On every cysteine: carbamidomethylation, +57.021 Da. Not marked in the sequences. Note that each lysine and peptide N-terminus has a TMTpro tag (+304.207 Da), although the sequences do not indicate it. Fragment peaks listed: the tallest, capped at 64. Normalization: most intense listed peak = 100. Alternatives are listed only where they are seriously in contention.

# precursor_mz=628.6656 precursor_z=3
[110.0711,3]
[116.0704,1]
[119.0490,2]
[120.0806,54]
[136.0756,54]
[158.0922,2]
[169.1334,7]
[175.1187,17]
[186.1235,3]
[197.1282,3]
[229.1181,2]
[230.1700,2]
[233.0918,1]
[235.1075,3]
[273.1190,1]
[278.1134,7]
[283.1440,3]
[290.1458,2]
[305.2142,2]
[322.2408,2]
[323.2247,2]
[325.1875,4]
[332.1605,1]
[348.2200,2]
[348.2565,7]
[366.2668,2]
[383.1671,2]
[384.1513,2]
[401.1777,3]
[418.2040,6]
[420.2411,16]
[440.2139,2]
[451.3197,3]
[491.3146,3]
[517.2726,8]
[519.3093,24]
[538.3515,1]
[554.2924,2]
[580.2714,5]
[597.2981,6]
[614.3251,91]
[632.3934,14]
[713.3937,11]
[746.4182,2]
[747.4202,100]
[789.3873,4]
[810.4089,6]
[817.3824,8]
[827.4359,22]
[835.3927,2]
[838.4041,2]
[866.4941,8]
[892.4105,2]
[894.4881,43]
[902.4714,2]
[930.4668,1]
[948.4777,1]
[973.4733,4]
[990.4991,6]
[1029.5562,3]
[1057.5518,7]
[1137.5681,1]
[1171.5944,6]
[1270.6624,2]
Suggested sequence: DVLDFYNVPVQDR - confident
Modified residues: only the fixed ones
Molecular formula: C79[13C]7H131N19[15N]2O26
Matched intensity: 88%
Bonds covered: 12 of 12
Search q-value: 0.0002
Precursor neutral mass: 1882.975 Da
Annotation:
120.0806,imm(F)
136.0756,imm(Y)
158.0922,y1-NH3
169.1334,VP-CO internal
175.1187,y1
197.1282,VP internal
229.1181,LD internal
273.1190,y2-NH3
278.1134,YN internal
290.1458,y2
305.2142,cleaved tag
325.1875,PVQ internal
401.1777,y3-NH3
418.2040,y3
420.2411,b1
440.2139,PVQD internal
491.3146,a2
517.2726,y4
519.3093,b2
597.2981,y5-NH3
614.3251,y5
632.3934,b3
713.3937,y6
747.4202,b4
810.4089,y7-NH3
827.4359,y7
866.4941,a5
894.4881,b5
973.4733,y8-NH3
990.4991,y8
1029.5562,a6
1057.5518,b6
1137.5681,y9
1171.5944,b7
1270.6624,b8

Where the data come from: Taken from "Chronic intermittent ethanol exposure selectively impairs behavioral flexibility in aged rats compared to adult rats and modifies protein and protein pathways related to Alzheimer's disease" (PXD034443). Species: Rattus norvegicus. The sample: material: hippocampus; time: aged (70 weeks old at start); tmt mix: ethanol gavage and water gavage rats; fraction: 22. Proteolytic enzyme: trypsin. The spectra were recorded on Q Exactive HF.